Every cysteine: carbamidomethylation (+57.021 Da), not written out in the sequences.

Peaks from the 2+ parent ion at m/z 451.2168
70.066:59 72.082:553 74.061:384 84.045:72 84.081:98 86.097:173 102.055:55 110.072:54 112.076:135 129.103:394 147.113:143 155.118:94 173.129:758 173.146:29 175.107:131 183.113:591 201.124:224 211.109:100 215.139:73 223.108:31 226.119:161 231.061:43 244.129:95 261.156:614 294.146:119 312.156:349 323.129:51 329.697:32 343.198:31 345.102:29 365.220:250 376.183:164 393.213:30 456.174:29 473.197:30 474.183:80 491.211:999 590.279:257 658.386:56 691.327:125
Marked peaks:
72.082	imm(V)
74.061	imm(T)
84.045	a1
84.081	imm(K-NH3)
129.103	y1-H2O
147.113	y1
173.129	VT-CO internal
183.113	a2
201.124	VT internal
211.109	b2
231.061	DD internal
244.129	y2-NH3
261.156	y2
294.146	b3-H2O
312.156	b3
376.183	y3
393.213	b4-H2O
473.197	y4-H2O
474.183	y4-NH3
491.211	y4
590.279	y5
691.327	y6
Peptide: (-17.03)-QVTVDDNK - 0.99
Cleavages seen: 6 of 7
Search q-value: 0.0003
Species: Sordaria macrospora
Stretches of unproven order: Q1-V2

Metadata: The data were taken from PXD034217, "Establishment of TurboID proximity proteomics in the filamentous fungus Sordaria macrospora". In terms of species, the sample is from Sordaria macrospora. Protease for the digest: trypsin. Instrument | Q Exactive HF. Fragment peaks have been charge-reduced to 1+ wherever their charge could be determined.